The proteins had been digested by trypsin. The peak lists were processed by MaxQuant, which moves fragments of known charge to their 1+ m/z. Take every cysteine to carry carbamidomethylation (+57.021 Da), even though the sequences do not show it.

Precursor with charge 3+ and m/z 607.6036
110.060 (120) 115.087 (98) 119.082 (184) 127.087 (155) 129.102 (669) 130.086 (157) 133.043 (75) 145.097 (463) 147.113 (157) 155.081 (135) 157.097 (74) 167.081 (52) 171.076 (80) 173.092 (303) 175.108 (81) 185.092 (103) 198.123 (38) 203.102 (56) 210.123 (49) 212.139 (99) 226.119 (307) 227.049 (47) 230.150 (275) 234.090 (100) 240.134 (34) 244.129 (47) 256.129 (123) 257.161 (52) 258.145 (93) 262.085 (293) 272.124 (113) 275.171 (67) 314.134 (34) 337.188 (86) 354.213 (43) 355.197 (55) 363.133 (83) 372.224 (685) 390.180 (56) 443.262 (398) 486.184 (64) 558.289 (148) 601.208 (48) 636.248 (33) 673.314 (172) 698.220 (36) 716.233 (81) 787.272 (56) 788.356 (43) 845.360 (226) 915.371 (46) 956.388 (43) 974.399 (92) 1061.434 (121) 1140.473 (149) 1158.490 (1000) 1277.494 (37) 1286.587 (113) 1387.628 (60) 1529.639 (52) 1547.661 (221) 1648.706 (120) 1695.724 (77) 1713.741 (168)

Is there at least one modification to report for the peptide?
No, none to report.

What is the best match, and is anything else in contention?
ATTCTKPSEGDDDAPQK [0.99]

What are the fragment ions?
147.113 (y1) | 275.171 (y2) | 372.224 (y3) | 443.262 (y4) | 558.289 (y5) | 673.314 (y6) | 845.360 (y8) | 974.399 (y9) | 1061.434 (y10) | 1158.490 (y11) | 1286.587 (y12) | 1387.628 (y13) | 1547.661 (y14) | 1648.706 (y15) | 173.092 (b2) | 129.102 (y1-H2O) | 130.086 (y1-NH3) | 257.161 (y2-H2O) | 258.145 (y2-NH3) | 354.213 (y3-H2O) | 355.197 (y3-NH3) | 956.388 (y9-H2O) | 1140.473 (y11-H2O) | 1529.639 (y14-H2O) | 155.081 (b2-H2O) | 256.129 (b3-H2O) | 145.097 (a2) | 157.097 (internal-PS-CO) | 167.081 (internal-PS-H2O) | 175.108 (internal-TT-CO) | 185.092 (internal-PS) | 198.123 (internal-PQ-CO) | 203.102 (internal-TT) | 212.139 (internal-TK-H2O) | 226.119 (internal-PQ) | 230.150 (internal-TK) | 234.090 (internal-TC-CO) | 262.085 (internal-TC) | 314.134 (internal-PSE) | 363.133 (internal-TTC) | 390.180 (internal-CTK) | 486.184 (internal-PSEGD) | 601.208 (internal-PSEGDD) | 133.043 (immonium C(cam))

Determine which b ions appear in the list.
b2.

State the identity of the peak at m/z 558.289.
Peak m/z 558.289 -> y5: the last 5 residues (DAPQK), charge 1+.